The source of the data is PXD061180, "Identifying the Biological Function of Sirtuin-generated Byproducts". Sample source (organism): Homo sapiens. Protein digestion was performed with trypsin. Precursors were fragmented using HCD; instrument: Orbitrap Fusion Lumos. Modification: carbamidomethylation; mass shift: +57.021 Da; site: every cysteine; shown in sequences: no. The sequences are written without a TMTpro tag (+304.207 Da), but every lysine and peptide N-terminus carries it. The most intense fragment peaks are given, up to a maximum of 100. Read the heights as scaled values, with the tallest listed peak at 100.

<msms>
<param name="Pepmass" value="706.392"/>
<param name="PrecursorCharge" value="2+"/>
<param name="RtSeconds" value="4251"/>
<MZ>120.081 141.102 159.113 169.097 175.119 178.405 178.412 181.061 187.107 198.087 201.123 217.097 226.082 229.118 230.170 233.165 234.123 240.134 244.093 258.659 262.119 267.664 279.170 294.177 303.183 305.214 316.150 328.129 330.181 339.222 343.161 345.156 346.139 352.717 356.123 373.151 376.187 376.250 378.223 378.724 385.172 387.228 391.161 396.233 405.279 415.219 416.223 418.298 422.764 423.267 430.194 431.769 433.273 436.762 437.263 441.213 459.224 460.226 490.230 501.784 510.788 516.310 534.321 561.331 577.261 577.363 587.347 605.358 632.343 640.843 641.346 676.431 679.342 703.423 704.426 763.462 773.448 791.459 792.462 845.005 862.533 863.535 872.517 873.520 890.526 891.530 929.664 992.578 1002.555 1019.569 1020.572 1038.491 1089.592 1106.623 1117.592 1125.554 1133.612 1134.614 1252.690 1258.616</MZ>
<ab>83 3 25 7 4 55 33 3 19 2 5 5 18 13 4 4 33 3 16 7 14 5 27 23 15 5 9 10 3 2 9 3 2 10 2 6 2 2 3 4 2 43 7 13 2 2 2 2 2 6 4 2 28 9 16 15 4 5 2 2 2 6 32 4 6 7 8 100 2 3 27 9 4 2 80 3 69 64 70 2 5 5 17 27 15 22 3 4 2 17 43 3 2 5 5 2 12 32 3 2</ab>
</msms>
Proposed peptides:
* QTAVSVENFI (prob. 99%)
Explained intensity: 56% | Species: Homo sapiens | Termini: one end was not made by the enzyme
Fragment assignments:
| m/z | ion |
|---|---|
| 605.358 | b3 |
| 120.081 | imm(F) |
| 704.426 | b4 |
| 773.448 | b5-H2O |
| 791.459 | b5 |
| 234.123 | int. NF-CO |
| 534.321 | b2 |
| 433.273 | b1 |
| 279.170 | y2 |
| 159.113 | int. VS-CO |
| 187.107 | int. VS |
| 226.082 | int. EN-H2O |
| 1019.569 | b7 |
| 872.517 | b6-H2O |
| 244.093 | int. EN |
| 890.526 | b6 |
| 262.119 | int. NF |
| 229.118 | int. VE |
| 1133.612 | b8 |
| 316.150 | int. SVE |
| 676.431 | a4 |
| 343.161 | int. VEN |
| 587.347 | b3-H2O |
| 391.161 | int. ENF |
| 577.363 | a3 |
| 169.097 | int. VS-H2O |
| 516.310 | b2-H2O |
| 373.151 | int. ENF-H2O |
| 305.214 | tag ion |
| 862.533 | a6 |
| 201.123 | int. VE-CO |
| 430.194 | int. SVEN |
| 763.462 | a5 |
| 490.230 | int. VENF |
| 376.187 | y3-NH3 |
| 405.279 | a1 |
| 415.219 | int. VSVE |